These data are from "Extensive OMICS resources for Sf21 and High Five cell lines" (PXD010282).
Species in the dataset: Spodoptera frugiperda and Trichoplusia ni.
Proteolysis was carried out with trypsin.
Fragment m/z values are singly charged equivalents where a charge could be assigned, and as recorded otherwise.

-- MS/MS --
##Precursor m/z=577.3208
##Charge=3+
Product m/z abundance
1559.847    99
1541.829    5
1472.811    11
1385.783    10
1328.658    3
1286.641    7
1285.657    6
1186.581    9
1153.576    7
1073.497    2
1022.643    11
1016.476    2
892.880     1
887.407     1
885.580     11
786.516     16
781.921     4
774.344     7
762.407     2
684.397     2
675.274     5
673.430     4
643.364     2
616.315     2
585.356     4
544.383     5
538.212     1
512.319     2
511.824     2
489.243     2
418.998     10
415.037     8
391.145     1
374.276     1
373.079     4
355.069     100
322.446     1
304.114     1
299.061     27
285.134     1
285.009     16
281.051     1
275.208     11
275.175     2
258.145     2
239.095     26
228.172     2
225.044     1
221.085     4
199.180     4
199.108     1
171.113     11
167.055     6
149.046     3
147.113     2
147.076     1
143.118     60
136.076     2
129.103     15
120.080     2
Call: GISSTDFHVLEGLVKK (confident, 99%)
Modified residues: none; Molecular formula: C78H128N20O24; Calculated mass: 1728.9410 Da; Precursor mass error: -0.3 ppm; Share of listed intensity explained: 52%; Backbone bonds with an ion: 12 of 15; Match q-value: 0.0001; Measured neutral mass: 1728.941 Da; Order not fixed by the main ion series: G1-I2, T5-D6, G12-L13
Peak labels:
Imm-F	120.08
y(1)-H2O	129.10
a(2)	143.12
y(1)	147.11
b(2)	171.11
VK internal	228.17
b(3)	258.15
y(2)	275.21
FH internal	285.13
STD internal	304.11
y(3)	374.28
SSTD internal	391.15
y(9)++	511.82
y(5)	544.38
y(10)++	585.36
y(6)	673.43
y(12)-H2O++	684.40
y(7)	786.52
y(8)	885.58
y(9)	1022.64
b(11)	1186.58
y(12)	1385.78
y(13)	1472.81
y(14)-H2O	1541.83
y(14)	1559.85